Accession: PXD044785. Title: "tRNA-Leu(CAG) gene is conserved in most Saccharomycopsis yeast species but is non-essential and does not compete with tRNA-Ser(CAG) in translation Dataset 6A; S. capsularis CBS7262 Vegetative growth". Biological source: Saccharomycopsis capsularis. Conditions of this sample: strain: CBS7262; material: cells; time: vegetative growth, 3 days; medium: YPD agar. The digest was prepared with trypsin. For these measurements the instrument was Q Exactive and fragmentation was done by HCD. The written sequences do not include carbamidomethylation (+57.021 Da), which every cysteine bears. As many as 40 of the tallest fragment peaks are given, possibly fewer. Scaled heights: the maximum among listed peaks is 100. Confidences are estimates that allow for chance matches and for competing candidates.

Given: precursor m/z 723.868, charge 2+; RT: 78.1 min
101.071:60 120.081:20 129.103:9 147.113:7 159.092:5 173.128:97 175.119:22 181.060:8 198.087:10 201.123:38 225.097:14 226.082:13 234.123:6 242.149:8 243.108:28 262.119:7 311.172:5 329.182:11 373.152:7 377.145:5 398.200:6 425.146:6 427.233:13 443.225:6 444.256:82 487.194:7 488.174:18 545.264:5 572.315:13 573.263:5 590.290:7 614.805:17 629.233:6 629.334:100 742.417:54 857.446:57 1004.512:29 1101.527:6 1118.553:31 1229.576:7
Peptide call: SLQNFDIGQPTAR [firm, 99%]
Elemental formula: C62H99N19O21; Calculated mass: 1445.7263 Da; Explained intensity: 86%; Residues the ladder does not order: S1-L2, P10-A12
What each peak is: 175.119 y1 +R | 444.256 y4 +PTA | 572.315 y5 +Q | 629.334 y6 +G | 742.417 y7 +I | 857.446 y8 +D | 1004.512 y9 +F | 1118.553 y10 +N | 201.123 b2 +SL | 329.182 b3 +Q | 443.225 b4 +N | 590.290 b5 +F | 427.233 y4-NH3 | 1101.527 y10-NH3 | 1229.576 y11-NH3 | 614.805 y11-H2O++ | 311.172 b3-H2O | 573.263 b5-NH3 | 173.128 a2 | 234.123 int NF-CO | 242.149 int LQ | 243.108 int QN | 262.119 int NF | 377.145 int NFD | 398.200 int QPTA | 101.071 immonium Q | 120.081 immonium F